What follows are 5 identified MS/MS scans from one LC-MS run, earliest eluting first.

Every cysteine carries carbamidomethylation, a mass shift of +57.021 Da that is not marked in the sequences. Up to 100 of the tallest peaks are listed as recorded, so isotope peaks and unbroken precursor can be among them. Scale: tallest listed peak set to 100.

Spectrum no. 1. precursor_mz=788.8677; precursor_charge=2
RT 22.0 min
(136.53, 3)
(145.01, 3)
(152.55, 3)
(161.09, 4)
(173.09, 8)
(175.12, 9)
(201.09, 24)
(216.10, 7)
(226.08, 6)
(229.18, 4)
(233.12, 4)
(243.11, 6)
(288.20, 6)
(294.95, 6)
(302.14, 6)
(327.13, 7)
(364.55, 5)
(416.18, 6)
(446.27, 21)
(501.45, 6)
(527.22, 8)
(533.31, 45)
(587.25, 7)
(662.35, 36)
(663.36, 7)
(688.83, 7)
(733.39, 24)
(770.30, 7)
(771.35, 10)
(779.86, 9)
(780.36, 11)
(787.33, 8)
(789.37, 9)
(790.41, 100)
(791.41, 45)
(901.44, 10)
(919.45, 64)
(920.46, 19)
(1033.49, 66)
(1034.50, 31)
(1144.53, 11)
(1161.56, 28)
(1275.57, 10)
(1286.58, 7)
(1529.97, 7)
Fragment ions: 175.12 is y_1 +R; 288.20 is y_2 +I; 446.27 is y_4 +GT; 533.31 is y_5 +S; 662.35 is y_6 +E; 733.39 is y_7 +A; 919.45 is y_9 +EG; 1033.49 is y_10 +N; 1161.56 is y_11 +Q; 688.83 is y_13^2 +TN; 201.09 is b_2 +AE; 302.14 is b_3 +T; 416.18 is b_4 +N; 901.44 is y_9-18; 1144.53 is y_11-17; 527.22 is b_5-17; 770.30 is b_7-17; 173.09 is a_2; 779.86 is p-18^2; 780.36 is p-17^2; 216.10 is internal TN; 243.11 is internal NQ; 1034.50 is y_10+i
Interpretation: AETNQNEGAESGTIR, secure, 99%

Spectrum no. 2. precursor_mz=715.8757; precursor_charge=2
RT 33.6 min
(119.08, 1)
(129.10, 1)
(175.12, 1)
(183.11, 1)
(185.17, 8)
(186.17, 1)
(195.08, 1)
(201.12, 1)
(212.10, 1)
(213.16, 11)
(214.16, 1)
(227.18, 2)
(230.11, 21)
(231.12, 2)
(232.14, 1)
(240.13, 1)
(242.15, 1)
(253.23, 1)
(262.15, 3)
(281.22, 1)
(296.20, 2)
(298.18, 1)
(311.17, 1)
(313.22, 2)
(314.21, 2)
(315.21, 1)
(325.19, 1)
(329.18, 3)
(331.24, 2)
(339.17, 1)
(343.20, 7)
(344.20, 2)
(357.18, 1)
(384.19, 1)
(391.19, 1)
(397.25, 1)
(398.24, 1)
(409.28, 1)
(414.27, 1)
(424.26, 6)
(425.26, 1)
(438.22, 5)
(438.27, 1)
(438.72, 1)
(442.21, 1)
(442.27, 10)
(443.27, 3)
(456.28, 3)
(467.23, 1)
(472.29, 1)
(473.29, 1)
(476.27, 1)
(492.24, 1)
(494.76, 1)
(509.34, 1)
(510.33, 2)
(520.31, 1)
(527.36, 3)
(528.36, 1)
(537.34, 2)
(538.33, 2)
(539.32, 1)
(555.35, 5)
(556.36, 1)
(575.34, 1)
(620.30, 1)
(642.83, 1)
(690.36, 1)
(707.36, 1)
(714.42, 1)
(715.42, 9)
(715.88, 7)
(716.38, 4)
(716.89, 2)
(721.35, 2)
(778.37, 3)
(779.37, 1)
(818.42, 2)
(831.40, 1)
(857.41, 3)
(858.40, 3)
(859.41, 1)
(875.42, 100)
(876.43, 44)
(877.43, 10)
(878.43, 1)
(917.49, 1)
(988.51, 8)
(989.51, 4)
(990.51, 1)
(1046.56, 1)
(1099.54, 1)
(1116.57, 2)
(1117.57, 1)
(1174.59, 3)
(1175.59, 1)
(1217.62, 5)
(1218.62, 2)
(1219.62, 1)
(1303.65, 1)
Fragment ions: 175.12 is y_1 +R; 262.15 is y_2 +S; 391.19 is y_3 +E; 492.24 is y_4 +T; 620.30 is y_5 +Q; 721.35 is y_6 +T; 778.37 is y_7 +G; 875.42 is y_8 +P; 438.22 is y_8^2; 988.51 is y_9 +I; 494.76 is y_9^2; 1116.57 is y_10 +Q; 1217.62 is y_11 +T; 213.16 is b_2 +LV; 314.21 is b_3 +T; 442.27 is b_4 +Q; 555.35 is b_5 +I; 857.41 is y_8-18; 858.40 is y_8-17; 1099.54 is y_10-17; 296.20 is b_3-18; 424.26 is b_4-18; 537.34 is b_5-18; 538.33 is b_5-17; 185.17 is a_2; 414.27 is a_4; 527.36 is a_5; 183.11 is internal VT-18; 201.12 is internal VT; 212.10 is internal TQ-18; 214.16 is internal QI-28; 230.11 is internal TQ; 242.15 is internal QI; 311.17 is internal VTQ-18; 325.19 is internal TQI-18; 329.18 is internal VTQ; 343.20 is internal TQI; 384.19 is internal PGTQ; 186.17 is a_2+i; 231.12 is internal TQ+i; 315.21 is b_3+i; 344.20 is internal TQI+i; 425.26 is b_4-18+i; 438.72 is y_8^2+i; 443.27 is b_4+i; 528.36 is a_5+i; 556.36 is b_5+i; 779.37 is y_7+i; 859.41 is y_8-17+i; 876.43 is y_8+i; 877.43 is y_8+2i; 878.43 is y_8+3i; 989.51 is y_9+i; 990.51 is y_9+2i; 1117.57 is y_10+i; 1218.62 is y_11+i; 1219.62 is y_11+2i
Interpretation: LVTQIPGTQTESR isolated at M+1, probable, 90%

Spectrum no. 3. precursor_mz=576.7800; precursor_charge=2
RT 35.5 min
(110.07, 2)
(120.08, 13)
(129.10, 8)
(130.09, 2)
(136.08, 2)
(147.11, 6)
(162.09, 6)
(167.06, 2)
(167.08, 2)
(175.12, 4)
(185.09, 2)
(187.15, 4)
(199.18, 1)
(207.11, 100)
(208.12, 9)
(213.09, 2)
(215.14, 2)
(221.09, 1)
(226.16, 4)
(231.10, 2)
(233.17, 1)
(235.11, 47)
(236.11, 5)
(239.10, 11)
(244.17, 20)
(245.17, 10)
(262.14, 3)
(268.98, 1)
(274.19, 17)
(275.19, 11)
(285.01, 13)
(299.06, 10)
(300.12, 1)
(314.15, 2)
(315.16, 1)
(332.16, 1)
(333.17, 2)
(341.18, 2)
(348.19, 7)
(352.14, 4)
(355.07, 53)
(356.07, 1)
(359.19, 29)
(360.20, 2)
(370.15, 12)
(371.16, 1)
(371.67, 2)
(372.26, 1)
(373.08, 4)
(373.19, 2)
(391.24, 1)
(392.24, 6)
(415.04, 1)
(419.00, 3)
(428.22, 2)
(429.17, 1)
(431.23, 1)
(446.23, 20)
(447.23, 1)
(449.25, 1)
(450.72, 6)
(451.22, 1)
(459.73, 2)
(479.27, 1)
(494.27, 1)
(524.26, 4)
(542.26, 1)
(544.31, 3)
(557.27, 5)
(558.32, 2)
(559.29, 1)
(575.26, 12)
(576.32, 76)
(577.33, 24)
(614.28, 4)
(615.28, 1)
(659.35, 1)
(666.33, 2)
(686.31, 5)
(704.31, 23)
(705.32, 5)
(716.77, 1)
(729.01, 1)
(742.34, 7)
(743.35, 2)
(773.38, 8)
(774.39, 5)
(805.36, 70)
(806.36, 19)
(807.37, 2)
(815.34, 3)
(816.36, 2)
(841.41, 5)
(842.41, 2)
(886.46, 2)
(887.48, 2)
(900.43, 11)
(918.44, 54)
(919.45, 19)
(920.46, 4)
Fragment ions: 147.11 is y_1 +K; 262.14 is y_2 +D; 359.19 is y_3 +P; 446.23 is y_4 +S; 704.31 is y_6 +EE; 805.36 is y_7 +T; 918.44 is y_8 +L; 459.73 is y_8^2; 235.11 is b_2 +SF; 348.19 is b_3 +L; 129.10 is y_1-18; 130.09 is y_1-17; 341.18 is y_3-18; 428.22 is y_4-18; 686.31 is y_6-18; 900.43 is y_8-18; 450.72 is y_8-18^2; 524.26 is y_9-18^2; 431.23 is b_4-18; 207.11 is a_2; 167.08 is internal SP-18; 185.09 is internal SP; 187.15 is internal LT-28; 213.09 is internal PD; 215.14 is internal LT; 231.10 is internal TE; 300.12 is internal SPD; 120.08 is Imm-F; 208.12 is a_2+i; 236.11 is b_2+i; 360.20 is y_3+i; 447.23 is y_4+i; 451.22 is y_8-18^2+i; 705.32 is y_6+i; 806.36 is y_7+i; 807.37 is y_7+2i; 919.45 is y_8+i
Interpretation: SFLTEESPDK, secure, 99%

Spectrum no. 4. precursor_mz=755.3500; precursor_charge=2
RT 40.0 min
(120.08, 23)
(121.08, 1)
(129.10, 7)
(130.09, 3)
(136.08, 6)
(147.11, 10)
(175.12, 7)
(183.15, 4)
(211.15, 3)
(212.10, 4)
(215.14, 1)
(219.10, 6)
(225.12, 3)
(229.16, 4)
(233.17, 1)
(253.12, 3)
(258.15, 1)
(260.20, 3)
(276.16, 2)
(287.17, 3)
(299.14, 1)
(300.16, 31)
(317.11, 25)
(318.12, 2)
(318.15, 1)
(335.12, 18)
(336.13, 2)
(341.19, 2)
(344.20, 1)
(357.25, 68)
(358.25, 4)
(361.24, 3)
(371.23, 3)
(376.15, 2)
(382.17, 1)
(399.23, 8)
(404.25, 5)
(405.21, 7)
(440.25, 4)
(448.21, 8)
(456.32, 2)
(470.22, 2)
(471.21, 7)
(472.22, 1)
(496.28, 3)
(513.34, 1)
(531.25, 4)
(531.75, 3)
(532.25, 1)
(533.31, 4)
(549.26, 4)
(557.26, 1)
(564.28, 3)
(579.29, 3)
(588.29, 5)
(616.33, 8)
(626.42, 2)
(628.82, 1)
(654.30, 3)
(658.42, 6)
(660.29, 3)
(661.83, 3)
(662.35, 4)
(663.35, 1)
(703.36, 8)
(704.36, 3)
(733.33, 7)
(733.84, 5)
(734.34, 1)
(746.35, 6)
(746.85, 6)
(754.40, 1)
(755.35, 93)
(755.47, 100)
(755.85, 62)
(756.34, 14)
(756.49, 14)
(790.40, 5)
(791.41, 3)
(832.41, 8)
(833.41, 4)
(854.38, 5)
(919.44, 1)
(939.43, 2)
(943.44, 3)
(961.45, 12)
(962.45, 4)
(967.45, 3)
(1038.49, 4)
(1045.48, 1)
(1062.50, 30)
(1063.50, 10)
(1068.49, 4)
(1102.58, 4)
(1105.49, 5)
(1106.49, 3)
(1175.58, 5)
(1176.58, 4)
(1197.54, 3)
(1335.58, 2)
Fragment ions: 147.11 is y_1 +K; 276.16 is y_2 +E; 404.25 is y_3 +K; 616.33 is y_5 +PD; 703.36 is y_6 +S; 832.41 is y_7 +E; 961.45 is y_8 +E; 1062.50 is y_9 +T; 1175.58 is y_10 +L; 588.29 is y_10^2; 661.83 is y_11^2 +F; 129.10 is y_1-18; 130.09 is y_1-17; 258.15 is y_2-18; 943.44 is y_8-18; 1045.48 is y_9-17; 579.29 is y_10-18^2; 746.35 is p-18^2; 341.19 is internal PDK; 470.22 is internal PDKE; 120.08 is Imm-F; 121.08 is Imm-F+i; 704.36 is y_6+i; 746.85 is p-18^2+i; 833.41 is y_7+i; 1063.50 is y_9+i; 1176.58 is y_10+i
Interpretation: (+43.01)-GSFLTEESPDKEK, probable, 90%

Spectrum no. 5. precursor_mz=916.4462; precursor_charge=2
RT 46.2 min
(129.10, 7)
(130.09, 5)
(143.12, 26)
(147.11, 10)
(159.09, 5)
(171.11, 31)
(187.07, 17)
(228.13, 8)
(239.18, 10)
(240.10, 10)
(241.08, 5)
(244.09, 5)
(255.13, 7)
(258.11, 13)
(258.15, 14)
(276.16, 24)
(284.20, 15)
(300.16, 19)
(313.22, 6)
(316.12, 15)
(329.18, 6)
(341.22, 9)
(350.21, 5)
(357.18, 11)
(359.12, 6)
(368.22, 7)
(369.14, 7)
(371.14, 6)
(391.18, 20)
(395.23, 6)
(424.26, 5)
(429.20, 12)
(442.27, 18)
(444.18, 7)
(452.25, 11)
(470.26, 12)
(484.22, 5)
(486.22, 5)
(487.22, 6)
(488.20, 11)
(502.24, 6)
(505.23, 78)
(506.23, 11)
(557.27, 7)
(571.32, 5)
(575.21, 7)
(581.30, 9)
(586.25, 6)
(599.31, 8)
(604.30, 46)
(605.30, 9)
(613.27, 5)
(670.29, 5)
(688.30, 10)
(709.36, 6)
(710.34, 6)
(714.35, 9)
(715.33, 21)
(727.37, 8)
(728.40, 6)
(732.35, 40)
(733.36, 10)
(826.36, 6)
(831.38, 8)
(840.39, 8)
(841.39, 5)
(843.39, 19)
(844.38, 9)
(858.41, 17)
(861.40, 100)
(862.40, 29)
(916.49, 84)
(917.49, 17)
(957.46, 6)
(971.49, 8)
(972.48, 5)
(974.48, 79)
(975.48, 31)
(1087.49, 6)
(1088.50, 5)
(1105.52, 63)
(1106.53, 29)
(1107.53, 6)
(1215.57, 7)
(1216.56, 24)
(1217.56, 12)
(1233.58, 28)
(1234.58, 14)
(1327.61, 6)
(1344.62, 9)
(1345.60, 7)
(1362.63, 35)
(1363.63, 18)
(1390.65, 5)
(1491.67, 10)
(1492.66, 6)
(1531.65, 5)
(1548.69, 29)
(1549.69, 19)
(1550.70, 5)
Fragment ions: 147.11 is y_1 +K; 276.16 is y_2 +E; 391.18 is y_3 +D; 505.23 is y_4 +N; 604.30 is y_5 +V; 732.35 is y_6 +Q; 861.40 is y_7 +E; 974.48 is y_8 +I; 1105.52 is y_9 +M; 1233.58 is y_10 +Q; 1362.63 is y_11 +E; 1491.67 is y_12 +E; 1548.69 is y_13 +G; 171.11 is b_2 +GL; 284.20 is b_3 +L; 341.22 is b_4 +G; 470.26 is b_5 +E; 599.31 is b_6 +E; 727.37 is b_7 +Q; 858.41 is b_8 +M; 971.49 is b_9 +I; 129.10 is y_1-18; 130.09 is y_1-17; 258.15 is y_2-18; 487.22 is y_4-18; 488.20 is y_4-17; 714.35 is y_6-18; 715.33 is y_6-17; 843.39 is y_7-18; 957.46 is y_8-17; 1215.57 is y_10-18; 1216.56 is y_10-17; 1344.62 is y_11-18; 1345.60 is y_11-17; 1531.65 is y_13-17; 452.25 is b_5-18; 581.30 is b_6-18; 709.36 is b_7-18; 710.34 is b_7-17; 143.12 is a_2; 313.22 is a_4; 442.27 is a_5; 187.07 is internal GE; 228.13 is internal QV; 240.10 is internal EQ-18; 258.11 is internal EQ; 300.16 is internal LGE; 316.12 is internal GEE; 357.18 is internal EQV; 359.12 is internal NDE; 429.20 is internal LGEE; 444.18 is internal GEEQ; 502.24 is internal EQMI; 506.23 is y_4+i; 605.30 is y_5+i; 733.36 is y_6+i; 862.40 is y_7+i; 972.48 is b_9+i; 975.48 is y_8+i; 1106.53 is y_9+i; 1107.53 is y_9+2i; 1217.56 is y_10-17+i; 1234.58 is y_10+i; 1363.63 is y_11+i; 1492.66 is y_12+i; 1549.69 is y_13+i; 1550.70 is y_13+2i
Interpretation: GLLGEEQMIEQVNDEK, secure, 99%

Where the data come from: The sample was obtained from Homo sapiens. Frag. method: HCD.